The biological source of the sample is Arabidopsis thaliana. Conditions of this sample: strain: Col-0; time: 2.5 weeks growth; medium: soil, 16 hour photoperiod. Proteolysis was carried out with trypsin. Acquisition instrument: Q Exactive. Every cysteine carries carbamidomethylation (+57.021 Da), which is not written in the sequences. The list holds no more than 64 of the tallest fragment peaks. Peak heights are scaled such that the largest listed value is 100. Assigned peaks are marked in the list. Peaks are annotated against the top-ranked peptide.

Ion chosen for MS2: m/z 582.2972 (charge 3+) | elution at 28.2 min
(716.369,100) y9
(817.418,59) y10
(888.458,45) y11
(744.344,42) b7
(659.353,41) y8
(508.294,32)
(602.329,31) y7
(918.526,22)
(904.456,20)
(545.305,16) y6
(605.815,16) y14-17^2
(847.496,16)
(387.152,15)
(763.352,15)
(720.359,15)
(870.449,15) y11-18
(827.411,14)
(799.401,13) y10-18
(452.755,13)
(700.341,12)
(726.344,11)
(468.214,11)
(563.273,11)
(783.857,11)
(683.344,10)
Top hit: ISETSPEIATGGGGGNIGK
ID confidence: 90%
Mods: none
Calculated monoisotopic mass: 1743.8639 Da
Precursor error: +3.4 ppm
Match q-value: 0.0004
Residues the ladder does not order: I1-E7, G14-K19